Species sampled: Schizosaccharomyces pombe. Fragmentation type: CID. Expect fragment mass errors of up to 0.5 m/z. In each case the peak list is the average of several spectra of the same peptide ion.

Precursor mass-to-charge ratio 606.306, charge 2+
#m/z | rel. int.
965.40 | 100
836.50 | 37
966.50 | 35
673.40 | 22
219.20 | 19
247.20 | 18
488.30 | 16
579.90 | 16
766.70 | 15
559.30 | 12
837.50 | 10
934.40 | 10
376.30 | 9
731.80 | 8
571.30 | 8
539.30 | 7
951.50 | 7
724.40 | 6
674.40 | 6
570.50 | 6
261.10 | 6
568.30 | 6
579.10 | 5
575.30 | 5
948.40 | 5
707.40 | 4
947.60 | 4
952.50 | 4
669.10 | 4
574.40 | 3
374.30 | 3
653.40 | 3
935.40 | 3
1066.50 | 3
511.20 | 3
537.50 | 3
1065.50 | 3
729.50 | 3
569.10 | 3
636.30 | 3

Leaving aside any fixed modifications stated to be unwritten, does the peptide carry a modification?
None.

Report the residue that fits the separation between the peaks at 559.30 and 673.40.
The separation is 114.10, consistent with asparagine (N) at residue mass 114.04.

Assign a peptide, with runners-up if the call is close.
FVEYNANINK
Estimated probability: 99%

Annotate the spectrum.
y2 261.10, y3 374.30, y4 488.30, y5 559.30, y6 673.40, y7 836.50, y8 965.40, b2 247.20, b3 376.30, b4 539.30, b5 653.40, b6 724.40, b8 951.50, b9 1065.50, y8-H2O 947.60, y8-NH3 948.40, b5-NH3 636.30, b6-NH3 707.40, b8-NH3 934.40, a2 219.20, a4 511.20, y6 M+1 674.40, y7 M+1 837.50, b8-NH3 M+1 935.40, b8 M+1 952.50, y8 M+1 966.50

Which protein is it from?
L-ornithine N(5)-monooxygenase (sib2, Q9P7T0), residues 120 to 129.